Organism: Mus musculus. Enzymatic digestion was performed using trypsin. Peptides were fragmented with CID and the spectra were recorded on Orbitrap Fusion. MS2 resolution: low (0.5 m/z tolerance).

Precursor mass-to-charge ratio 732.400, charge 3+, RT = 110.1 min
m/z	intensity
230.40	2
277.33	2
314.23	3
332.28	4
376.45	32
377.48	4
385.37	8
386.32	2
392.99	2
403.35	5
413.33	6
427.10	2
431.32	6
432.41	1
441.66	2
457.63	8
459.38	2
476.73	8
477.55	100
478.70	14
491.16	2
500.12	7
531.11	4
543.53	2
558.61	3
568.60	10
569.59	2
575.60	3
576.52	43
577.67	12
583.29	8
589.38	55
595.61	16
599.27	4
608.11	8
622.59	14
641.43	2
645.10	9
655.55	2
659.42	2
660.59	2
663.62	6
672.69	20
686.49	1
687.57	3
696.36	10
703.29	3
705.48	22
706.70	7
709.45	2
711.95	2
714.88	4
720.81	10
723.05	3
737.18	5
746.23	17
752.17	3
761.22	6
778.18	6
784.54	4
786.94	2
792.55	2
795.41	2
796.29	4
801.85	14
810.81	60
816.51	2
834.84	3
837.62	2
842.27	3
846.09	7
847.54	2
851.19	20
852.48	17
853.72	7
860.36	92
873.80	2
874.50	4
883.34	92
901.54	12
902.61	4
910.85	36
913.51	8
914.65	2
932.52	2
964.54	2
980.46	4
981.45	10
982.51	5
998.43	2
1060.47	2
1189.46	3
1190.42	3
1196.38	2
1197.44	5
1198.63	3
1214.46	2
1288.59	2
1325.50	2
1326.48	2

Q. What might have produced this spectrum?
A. ESDVPLK(tmt)SEEFEVTK(tmt) (0.99)

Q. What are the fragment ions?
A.
- y1, 376.45
- y2, 477.55
- y3, 576.52
- y4, 705.48
- y5, 852.48
- y9^2+, 778.18
- y11^2+, 883.34
- y11^3+, 589.38
- b3, 332.28
- b4, 431.32
- b6, 641.43
- b9^2+, 608.11
- b10^2+, 672.69
- b11^2+, 746.23
- b12^2+, 810.81
- b13^2+, 860.36
- b14^2+, 910.85
- y4-H2O, 687.57
- y6-NH3, 964.54
- b3-H2O, 314.23
- b4-H2O, 413.33
- b13-H2O^2+, 851.19
- b14-H2O^2+, 901.54
- b12-H2O^2+ or b12-NH3^2+, 801.85
- y6 or y13-H2O^2+, 981.45
- y1 13C, 377.48
- b4 13C, 432.41
- y2 13C, 478.70
- y3 13C, 577.67

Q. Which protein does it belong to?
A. Myeloid-derived growth factor (Mydgf, Q9CPT4), residues 124 to 138.